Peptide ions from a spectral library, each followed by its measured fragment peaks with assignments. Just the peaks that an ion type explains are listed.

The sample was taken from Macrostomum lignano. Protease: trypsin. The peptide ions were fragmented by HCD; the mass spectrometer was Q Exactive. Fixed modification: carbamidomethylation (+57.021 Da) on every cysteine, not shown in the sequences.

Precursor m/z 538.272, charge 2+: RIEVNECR
```
mz 102.056 abund 19 "immonium E"
mz 112.087 abund 23 "immonium R-NH3"
mz 133.043 abund 26 "immonium C(cam)"
mz 157.109 abund 21 "y1-H2O"
mz 158.093 abund 17 "y1-NH3"
mz 175.119 abund 49 "y1"
mz 253.166 abund 6 "b2-NH3"
mz 270.193 abund 6 "b2"
mz 318.123 abund 22 "y2-NH3"
mz 335.150 abund 100 "y2"
mz 399.236 abund 24 "b3"
mz 529.754 abund 50 "parent-NH3^2"
mz 595.323 abund 6 "b5-NH3"
mz 612.347 abund 20 "b5"
mz 677.304 abund 11 "y5"
mz 713.395 abund 22 "a6"
mz 724.364 abund 11 "b6-NH3"
mz 741.389 abund 42 "b6"
mz 806.348 abund 24 "y6"
mz 919.434 abund 26 "y7"
```
Confidence: 0.99

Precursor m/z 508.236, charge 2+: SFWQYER
```
mz 101.071 abund 2 "immonium Q"
mz 102.055 abund 3 "immonium E"
mz 112.087 abund 2 "immonium R-NH3"
mz 120.081 abund 32 "immonium F"
mz 136.076 abund 7 "immonium Y"
mz 158.092 abund 3 "y1-NH3"
mz 159.092 abund 70 "immonium W"
mz 175.119 abund 27 "y1"
mz 207.113 abund 100 "a2"
mz 235.108 abund 8 "b2"
mz 265.118 abund 2 "internal YE-CO"
mz 287.135 abund 3 "y2-NH3"
mz 289.140 abund 1 "y4-H2O^2"
mz 293.113 abund 2 "internal YE"
mz 304.161 abund 4 "y2"
mz 306.160 abund 2 "internal FW-CO"
mz 315.145 abund 6 "internal WQ"
mz 334.154 abund 1 "internal FW"
mz 382.671 abund 2 "y5-NH3^2"
mz 450.198 abund 4 "y3-NH3"
mz 467.224 abund 20 "y3"
mz 577.272 abund 5 "y4-H2O"
mz 578.257 abund 14 "y4-NH3"
mz 595.283 abund 28 "y4"
mz 764.336 abund 3 "y5-NH3"
mz 781.362 abund 52 "y5"
```
Confidence: 0.99

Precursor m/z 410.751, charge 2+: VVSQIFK
```
mz 101.072 abund 16 "immonium Q"
mz 101.108 abund 2 "immonium K"
mz 120.081 abund 39 "immonium F"
mz 129.102 abund 29 "y1-H2O"
mz 130.087 abund 11 "y1-NH3"
mz 147.113 abund 23 "y1"
mz 171.149 abund 100 "a2"
mz 199.144 abund 20 "b2"
mz 276.171 abund 7 "y2-H2O"
mz 294.181 abund 45 "y2"
mz 297.156 abund 9 "internal VSQ-H2O"
mz 315.166 abund 10 "internal VSQ"
mz 329.182 abund 27 "internal SQI"
mz 407.266 abund 16 "y3"
mz 428.251 abund 3 "internal VSQI"
mz 476.251 abund 3 "internal SQIF"
mz 518.299 abund 3 "y4-NH3"
mz 535.325 abund 3 "y4"
mz 622.357 abund 60 "y5"
mz 703.414 abund 2 "y6-H2O"
mz 721.425 abund 20 "y6"
```
Confidence: 0.99

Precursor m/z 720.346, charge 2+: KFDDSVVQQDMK
```
mz 101.071 abund 6 "immonium Q"
mz 101.108 abund 8 "a1"
mz 104.053 abund 8 "immonium M"
mz 120.081 abund 9 "immonium F"
mz 129.102 abund 100 "y1-H2O"
mz 130.086 abund 13 "y1-NH3"
mz 147.113 abund 23 "y1"
mz 228.135 abund 7 "internal VQ"
mz 244.093 abund 4 "internal QD"
mz 257.124 abund 1 "internal QQ"
mz 258.160 abund 5 "b2-H2O"
mz 259.145 abund 2 "b2-NH3"
mz 276.171 abund 4 "b2"
mz 278.153 abund 32 "y2"
mz 318.093 abund 1 "internal DDS"
mz 372.151 abund 7 "internal QQD"
mz 373.187 abund 2 "b3-H2O"
mz 378.131 abund 1 "internal FDD"
mz 391.198 abund 9 "b3"
mz 393.181 abund 9 "y3"
mz 417.162 abund 5 "internal DDSV"
mz 471.219 abund 4 "internal VQQD"
mz 503.228 abund 4 "y4-H2O"
mz 504.212 abund 6 "y4-NH3"
mz 506.226 abund 7 "b4"
mz 521.240 abund 8 "y4"
mz 631.287 abund 2 "y5-H2O"
mz 632.272 abund 10 "y5-NH3"
mz 649.298 abund 13 "y5"
mz 664.328 abund 5 "a6"
mz 674.317 abund 4 "b6-H2O"
mz 692.327 abund 8 "b6"
mz 711.345 abund 1 "parent-H2O^2"
mz 711.831 abund 5 "parent-NH3^2"
mz 748.367 abund 13 "y6"
mz 791.395 abund 10 "b7"
mz 847.431 abund 4 "y7"
mz 919.454 abund 2 "b8"
mz 934.470 abund 11 "y8"
mz 1049.499 abund 7 "y9"
mz 1145.518 abund 1 "b10-NH3"
mz 1162.540 abund 7 "b10"
mz 1164.520 abund 17 "y10"
mz 1293.583 abund 1 "b11"
mz 1311.591 abund 14 "y11"
```
Confidence: 0.99

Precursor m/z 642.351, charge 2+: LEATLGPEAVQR
```
mz 101.071 abund 8 "immonium Q"
mz 102.055 abund 8 "immonium E"
mz 127.087 abund 4 "internal GP-CO"
mz 143.118 abund 7 "internal LG-CO"
mz 145.097 abund 6 "internal AT-CO"
mz 155.081 abund 5 "internal GP"
mz 171.113 abund 4 "internal LG"
mz 173.092 abund 8 "internal AT"
mz 175.119 abund 20 "y1"
mz 183.076 abund 3 "internal EA-H2O"
mz 201.087 abund 5 "internal EA"
mz 215.139 abund 50 "a2"
mz 227.103 abund 3 "internal PE"
mz 243.134 abund 61 "b2"
mz 266.113 abund 5 "internal GPE-H2O"
mz 268.165 abund 8 "internal LGP"
mz 272.160 abund 3 "internal TLG"
mz 284.124 abund 15 "internal GPE"
mz 286.151 abund 3 "y2-NH3"
mz 302.134 abund 6 "internal EAT"
mz 303.177 abund 5 "y2"
mz 314.171 abund 17 "b3"
mz 350.192 abund 6 "y6^2"
mz 369.213 abund 4 "internal TLGP"
mz 378.703 abund 4 "y7^2"
mz 397.208 abund 21 "b4-H2O"
mz 402.245 abund 3 "y3"
mz 415.219 abund 8 "b4"
mz 473.283 abund 14 "y4"
mz 567.313 abund 3 "b6-H2O"
mz 602.324 abund 4 "y5"
mz 699.378 abund 38 "y6"
mz 739.372 abund 4 "y7-NH3"
mz 756.399 abund 100 "y7"
mz 869.483 abund 32 "y8"
mz 970.530 abund 20 "y9"
mz 1023.552 abund 3 "y10-H2O"
mz 1041.568 abund 29 "y10"
```
Confidence: 0.99

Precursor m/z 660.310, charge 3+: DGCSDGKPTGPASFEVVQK
```
mz 101.071 abund 19 "immonium Q"
mz 102.055 abund 8 "immonium E"
mz 120.081 abund 21 "immonium F"
mz 129.102 abund 100 "y1-H2O"
mz 130.086 abund 16 "y1-NH3"
mz 133.043 abund 85 "immonium C(cam)"
mz 145.061 abund 19 "a2"
mz 147.113 abund 35 "y1"
mz 173.056 abund 26 "b2"
mz 238.118 abund 6 "internal PTG-H2O"
mz 256.129 abund 7 "internal PTG"
mz 257.160 abund 13 "y2-H2O"
mz 258.145 abund 26 "y2-NH3"
mz 275.171 abund 20 "y2"
mz 301.151 abund 6 "internal DGK"
mz 305.091 abund 8 "a3"
mz 315.076 abund 6 "b3-H2O"
mz 333.086 abund 25 "b3"
mz 364.151 abund 7 "internal SFE"
mz 374.239 abund 18 "y3"
mz 463.218 abund 7 "internal SFEV"
mz 473.308 abund 11 "y4"
mz 502.773 abund 5 "y9^2"
mz 602.351 abund 11 "y5"
mz 630.333 abund 7 "y12^2"
mz 722.890 abund 4 "y14^2"
mz 749.420 abund 10 "y6"
mz 823.922 abund 10 "y16^2"
mz 836.450 abund 20 "y7"
mz 907.491 abund 10 "y8"
mz 975.388 abund 5 "b10"
mz 1004.539 abund 7 "y9"
mz 1061.563 abund 7 "y10"
mz 1162.605 abund 5 "y11"
mz 1259.664 abund 27 "y12"
```
Confidence: 0.99